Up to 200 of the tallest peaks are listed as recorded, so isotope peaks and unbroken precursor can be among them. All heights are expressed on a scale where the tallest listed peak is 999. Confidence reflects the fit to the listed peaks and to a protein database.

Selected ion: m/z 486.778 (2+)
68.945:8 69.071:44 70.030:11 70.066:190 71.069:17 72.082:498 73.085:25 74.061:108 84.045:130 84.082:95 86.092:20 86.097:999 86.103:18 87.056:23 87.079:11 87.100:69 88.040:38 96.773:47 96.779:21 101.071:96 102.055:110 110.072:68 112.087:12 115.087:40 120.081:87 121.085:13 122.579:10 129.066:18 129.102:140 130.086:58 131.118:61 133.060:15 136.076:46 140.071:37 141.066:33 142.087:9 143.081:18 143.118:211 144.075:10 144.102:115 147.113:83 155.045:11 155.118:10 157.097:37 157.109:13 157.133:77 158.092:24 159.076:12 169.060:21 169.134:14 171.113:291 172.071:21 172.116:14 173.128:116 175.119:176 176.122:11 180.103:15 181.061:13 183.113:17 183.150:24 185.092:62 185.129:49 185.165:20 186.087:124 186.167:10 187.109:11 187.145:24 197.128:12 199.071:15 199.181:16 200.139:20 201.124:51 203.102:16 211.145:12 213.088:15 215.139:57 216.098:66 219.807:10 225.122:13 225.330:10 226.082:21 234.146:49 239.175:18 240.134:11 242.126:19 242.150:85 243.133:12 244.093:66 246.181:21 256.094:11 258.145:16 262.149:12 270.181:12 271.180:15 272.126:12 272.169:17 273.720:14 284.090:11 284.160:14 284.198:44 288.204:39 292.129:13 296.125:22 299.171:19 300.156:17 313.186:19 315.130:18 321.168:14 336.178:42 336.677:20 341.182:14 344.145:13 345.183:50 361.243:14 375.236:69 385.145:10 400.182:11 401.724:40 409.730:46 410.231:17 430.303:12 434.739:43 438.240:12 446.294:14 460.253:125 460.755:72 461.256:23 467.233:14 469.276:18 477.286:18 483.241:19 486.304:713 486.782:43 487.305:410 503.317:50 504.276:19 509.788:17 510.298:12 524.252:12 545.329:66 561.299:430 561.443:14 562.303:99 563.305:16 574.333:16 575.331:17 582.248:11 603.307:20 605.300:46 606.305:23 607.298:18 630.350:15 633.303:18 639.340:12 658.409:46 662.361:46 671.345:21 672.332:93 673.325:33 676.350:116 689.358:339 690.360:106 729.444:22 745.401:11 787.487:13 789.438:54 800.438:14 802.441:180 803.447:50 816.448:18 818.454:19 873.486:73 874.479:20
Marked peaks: 175.12 (y1 +R), 288.20 (y2 +L), 375.24 (y3 +S), 504.28 (y4 +E), 561.30 (y5 +G), 689.36 (y6 +Q), 345.18 (y6^2+), 802.44 (y7 +I), 401.72 (y7^2+), 873.49 (y8 +A), 171.11 (b2 +VA), 284.20 (b3 +I), 469.28 (b5 +QG), 157.11 (y1-H2O), 158.09 (y1-NH3), 271.18 (y2-NH3), 671.35 (y6-H2O), 672.33 (y6-NH3), 336.18 (y6-H2O^2+), 143.12 (a2), 486.78 (precursor^2+), 157.13 (internal AI-CO), 173.13 (internal SL-CO), 183.11 (internal SL-H2O), 185.13 (internal AI), 186.09 (internal QG), 201.12 (internal SL), 242.15 (internal IQ), 299.17 (internal IQG), 313.19 (internal AIQ), 315.13 (internal QGE), 72.08 (imm(V)), 84.05 (imm(E-H2O)), 86.10 (imm(L/I)), 101.07 (imm(Q)), 102.06 (imm(E)), 112.09 (imm(R-NH3)), 73.09 (imm(V) iso1), 172.12 (b2 iso1), 176.12 (y1 iso1), 336.68 (y6-H2O^2+ iso1), 562.30 (y5 iso1), 563.31 (y5 iso2), 673.33 (y6-NH3 iso1), 690.36 (y6 iso1), 803.45 (y7 iso1), 874.48 (y8 iso1)
Sequence: VAIQGESLR
Confidence: 0.99
Runners-up: nothing close
PTMs: none
Elemental formula: C41H73N13O14
Monoisotopic mass: 971.5400 Da
Explained intensity: 51%
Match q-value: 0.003
Precursor neutral mass: 971.541 Da
Residues whose order the peaks leave open: none

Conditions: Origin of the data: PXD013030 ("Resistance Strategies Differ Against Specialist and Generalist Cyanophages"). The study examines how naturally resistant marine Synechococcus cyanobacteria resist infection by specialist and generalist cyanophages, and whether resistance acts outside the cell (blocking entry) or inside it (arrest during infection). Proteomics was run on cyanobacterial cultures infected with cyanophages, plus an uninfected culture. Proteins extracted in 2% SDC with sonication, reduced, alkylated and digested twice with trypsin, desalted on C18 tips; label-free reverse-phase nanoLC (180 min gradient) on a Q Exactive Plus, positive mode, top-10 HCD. Sample details: organism: Synechococcus; treatment: cyanophage infection. The sample was digested using trypsin. The data were collected using HCD fragmentation.